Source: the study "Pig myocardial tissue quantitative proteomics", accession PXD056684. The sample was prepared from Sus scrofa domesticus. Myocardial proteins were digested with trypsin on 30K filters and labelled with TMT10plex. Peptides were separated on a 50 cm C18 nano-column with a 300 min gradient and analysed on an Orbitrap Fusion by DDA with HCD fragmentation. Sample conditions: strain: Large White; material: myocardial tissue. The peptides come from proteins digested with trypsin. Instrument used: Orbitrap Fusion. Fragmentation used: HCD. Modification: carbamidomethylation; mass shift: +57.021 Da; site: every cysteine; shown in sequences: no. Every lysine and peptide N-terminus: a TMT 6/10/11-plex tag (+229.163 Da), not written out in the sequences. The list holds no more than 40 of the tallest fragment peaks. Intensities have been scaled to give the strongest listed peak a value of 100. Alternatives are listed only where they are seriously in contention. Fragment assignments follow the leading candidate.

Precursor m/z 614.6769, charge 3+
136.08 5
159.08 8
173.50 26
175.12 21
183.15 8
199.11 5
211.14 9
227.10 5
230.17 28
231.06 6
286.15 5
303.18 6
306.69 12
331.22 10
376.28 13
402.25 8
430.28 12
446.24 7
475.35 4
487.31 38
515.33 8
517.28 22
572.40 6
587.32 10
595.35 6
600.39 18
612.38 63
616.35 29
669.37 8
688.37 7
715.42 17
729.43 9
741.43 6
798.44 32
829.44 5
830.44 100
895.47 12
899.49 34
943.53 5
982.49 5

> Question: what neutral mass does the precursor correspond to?
Neutral mass = 3 × (m/z − 1.00728) = 1841.009 Da.

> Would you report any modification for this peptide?
Negative.

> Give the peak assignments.
175.12 (y1+), 303.18 (y2+), 402.25 (y3+), 515.33 (y4+), 612.38 (y5+), 306.69 (y5++), 741.43 (y6+), 798.44 (y7+), 899.49 (y8+), 331.22 (b1+), 430.28 (b2+), 487.31 (b3+), 600.39 (b4+), 715.42 (b5+), 830.44 (b6+), 943.53 (b7+), 286.15 (y2-NH3+), 595.35 (y5-NH3+), 572.40 (a4+), 159.08 (internal-TG), 183.15 (internal-PL-CO), 199.11 (internal-EP-CO), 211.14 (internal-PL), 227.10 (internal-EP), 231.06 (internal-DD), 230.17 (intact tag)

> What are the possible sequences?
TVGIDDITGEPLVQR (99%)

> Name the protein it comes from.
GTP:AMP phosphotransferase AK3, mitochondrial (AK3, A0A8D1W4U1), residues 147 to 161.